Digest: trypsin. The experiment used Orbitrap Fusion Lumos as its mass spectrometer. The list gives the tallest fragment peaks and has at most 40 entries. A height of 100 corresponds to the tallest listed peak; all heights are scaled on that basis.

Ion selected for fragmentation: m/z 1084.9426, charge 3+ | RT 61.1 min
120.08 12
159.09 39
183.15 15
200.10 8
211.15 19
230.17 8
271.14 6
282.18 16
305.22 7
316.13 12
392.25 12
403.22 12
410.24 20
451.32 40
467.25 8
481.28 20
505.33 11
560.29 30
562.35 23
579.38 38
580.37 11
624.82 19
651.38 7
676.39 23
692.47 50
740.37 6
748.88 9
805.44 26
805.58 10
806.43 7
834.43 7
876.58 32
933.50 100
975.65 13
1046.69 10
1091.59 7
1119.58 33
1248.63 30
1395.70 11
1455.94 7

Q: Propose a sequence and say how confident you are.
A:
1. (tmtpro)-SLGNEQWEFTLGMPLAQAVAILQK(tmtpro) (0.99)

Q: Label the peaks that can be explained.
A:
m/z 120.08: immonium F
m/z 159.09: immonium W
m/z 183.15: int(PL-CO)
m/z 200.10: int(AQ)
m/z 211.15: int(PL)
m/z 271.14: int(AQA)
m/z 282.18: int(PLA)
m/z 305.22: tag ion
m/z 316.13: int(WE)
m/z 392.25: b1
m/z 410.24: int(PLAQ)
m/z 451.32: y1
m/z 481.28: int(PLAQA)
m/z 505.33: b2
m/z 562.35: b3
m/z 579.38: y2
m/z 676.39: b4
m/z 692.47: y3
m/z 805.44: b5
m/z 876.58: y5
m/z 933.50: b6
m/z 975.65: y6
m/z 1046.69: y7
m/z 1091.59: a7
m/z 1119.58: b7
m/z 1248.63: b8
m/z 1395.70: b9
m/z 1455.94: y11

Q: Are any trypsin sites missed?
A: No.

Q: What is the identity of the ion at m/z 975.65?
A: Identity of m/z 975.65: y6 - the last 6 residues (VAILQK), charge 1+.